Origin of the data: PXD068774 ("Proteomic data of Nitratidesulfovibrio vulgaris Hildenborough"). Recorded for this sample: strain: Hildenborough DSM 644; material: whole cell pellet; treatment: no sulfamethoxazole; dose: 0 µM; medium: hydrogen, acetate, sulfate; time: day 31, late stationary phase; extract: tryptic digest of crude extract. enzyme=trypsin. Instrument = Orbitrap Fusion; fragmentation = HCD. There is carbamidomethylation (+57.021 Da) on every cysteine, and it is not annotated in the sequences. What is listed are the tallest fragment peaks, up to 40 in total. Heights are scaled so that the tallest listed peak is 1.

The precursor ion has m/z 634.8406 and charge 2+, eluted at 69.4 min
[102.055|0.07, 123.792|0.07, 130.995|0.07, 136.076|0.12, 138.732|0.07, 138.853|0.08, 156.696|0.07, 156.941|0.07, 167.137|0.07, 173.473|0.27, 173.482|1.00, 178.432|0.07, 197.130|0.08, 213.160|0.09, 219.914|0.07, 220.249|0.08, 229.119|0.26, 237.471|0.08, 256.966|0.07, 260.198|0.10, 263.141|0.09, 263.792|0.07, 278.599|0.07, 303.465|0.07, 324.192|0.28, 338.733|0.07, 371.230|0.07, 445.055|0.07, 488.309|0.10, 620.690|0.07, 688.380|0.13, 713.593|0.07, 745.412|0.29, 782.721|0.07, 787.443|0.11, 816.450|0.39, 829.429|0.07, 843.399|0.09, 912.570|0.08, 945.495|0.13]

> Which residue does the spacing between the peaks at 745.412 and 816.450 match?
The two peaks differ by 71.038; this matches alanine (A), residue mass 71.037.

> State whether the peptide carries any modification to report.
Yes. On the peptide: cyclisation to pyroglutamate on the N-terminus.

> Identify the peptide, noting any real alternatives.
[-17.0265]-QLVEAGAEVEIK (confidence 99%)

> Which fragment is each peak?
816.45 → y8
745.41 → y7
324.19 → b3
945.50 → y9
260.20 → y2
488.31 → y4
197.13 → a2
102.06 → imm(E)
371.23 → y3-H2O

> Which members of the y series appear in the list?
y2, y4, y7, y8 and y9.

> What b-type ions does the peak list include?
b3.